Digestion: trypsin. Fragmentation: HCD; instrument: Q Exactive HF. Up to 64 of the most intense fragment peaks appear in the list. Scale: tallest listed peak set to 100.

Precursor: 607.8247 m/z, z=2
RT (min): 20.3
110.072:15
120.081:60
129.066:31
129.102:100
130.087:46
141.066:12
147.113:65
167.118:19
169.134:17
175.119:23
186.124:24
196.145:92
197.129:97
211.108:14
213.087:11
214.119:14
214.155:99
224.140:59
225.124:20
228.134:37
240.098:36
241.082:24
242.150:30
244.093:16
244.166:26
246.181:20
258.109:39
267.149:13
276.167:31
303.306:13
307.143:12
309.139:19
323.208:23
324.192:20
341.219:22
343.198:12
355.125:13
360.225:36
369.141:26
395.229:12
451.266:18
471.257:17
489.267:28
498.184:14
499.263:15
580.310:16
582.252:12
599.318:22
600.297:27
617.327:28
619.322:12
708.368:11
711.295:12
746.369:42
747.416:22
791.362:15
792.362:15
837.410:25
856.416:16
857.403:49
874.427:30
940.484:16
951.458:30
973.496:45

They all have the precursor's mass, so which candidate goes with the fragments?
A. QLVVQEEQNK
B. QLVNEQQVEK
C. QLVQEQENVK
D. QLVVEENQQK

Choice C, QLVQEQENVK.

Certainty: 0.99
Identified fragments:
y1-H2O	129.102
a2	214.155
y1	147.113
b2-H2O	224.140
y7-NH3	857.403
y1-NH3	130.087
y8	973.496
y6	746.369
int. QE	258.109
int. VQ	228.134
y3	360.225
int. QE-H2O	240.098
b2	242.150
y7	874.427
b8-H2O	951.458
y4	489.267
y5	617.327
y5-NH3	600.297
b7-H2O	837.410
int. NV-CO	186.124
b3-H2O	323.208
b3	341.219
b2-NH3	225.124
y2	246.181
b3-NH3	324.192
b4-H2O	451.266
y4-H2O	471.257
y7-H2O	856.416
b5-H2O	580.310
int. EN	244.093
int. NV	214.119
y3-NH3	343.198
b6-H2O	708.368